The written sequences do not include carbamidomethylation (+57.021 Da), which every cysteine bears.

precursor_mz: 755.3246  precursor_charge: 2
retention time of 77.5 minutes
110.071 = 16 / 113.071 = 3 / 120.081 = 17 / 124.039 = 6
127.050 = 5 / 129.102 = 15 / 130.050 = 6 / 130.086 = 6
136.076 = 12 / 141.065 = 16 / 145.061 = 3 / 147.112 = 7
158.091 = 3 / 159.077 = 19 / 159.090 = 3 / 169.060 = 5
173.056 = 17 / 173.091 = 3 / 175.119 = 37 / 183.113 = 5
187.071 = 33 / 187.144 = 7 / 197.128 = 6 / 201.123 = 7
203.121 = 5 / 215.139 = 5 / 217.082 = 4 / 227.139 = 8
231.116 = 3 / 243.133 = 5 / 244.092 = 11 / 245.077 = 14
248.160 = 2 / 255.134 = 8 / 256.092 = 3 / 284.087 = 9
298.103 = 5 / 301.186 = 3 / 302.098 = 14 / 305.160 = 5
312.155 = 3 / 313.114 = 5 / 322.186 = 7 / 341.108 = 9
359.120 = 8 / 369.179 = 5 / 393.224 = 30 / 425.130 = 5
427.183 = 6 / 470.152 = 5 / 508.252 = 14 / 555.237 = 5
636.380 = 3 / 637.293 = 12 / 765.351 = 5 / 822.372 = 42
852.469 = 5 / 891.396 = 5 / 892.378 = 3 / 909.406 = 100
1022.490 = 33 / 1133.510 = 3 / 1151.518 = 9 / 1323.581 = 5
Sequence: GEGDELSGQEDAFR
Confidence in the match: very high
Other contenders: -
Modifications: none
Molecular formula: C61H92N18O27
Calculated mass: 1508.6379 Da
Bond coverage: 12 of 13
Organism: Homo sapiens
Precursor neutral mass: 1508.635 Da
Matched peaks:
909.406	y8
822.372	y7
175.119	y1
1022.490	y9
187.071	b2
393.224	y3
159.077	a2
120.081	immonium F
173.056	internal-GD
508.252	y4
245.077	internal-DE
302.098	internal-EGD
637.293	y5
244.092	b3
341.108	b4-18
284.087	internal-EGD-18
359.120	b4
201.123	internal-LS
322.186	y2
1323.581	y12
891.396	y8-18
765.351	y6
305.160	y2-17
470.152	b5-18
215.139	internal-EL-28
183.113	internal-LS-18
243.133	internal-EL
127.050	internal-SG-18
169.060	b2-18
217.082	internal-DE-28
145.061	internal-SG
892.378	y8-17
158.091	y1-17

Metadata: This one is from Homo sapiens. Sample conditions: material: colon mucosa biopsy (sigmoid); clinical group: ulcerative colitis (non-inflamed tissue); method: nanoLC C18, Q Exactive Plus, positive DDA, label-free. Peptides were fragmented with HCD.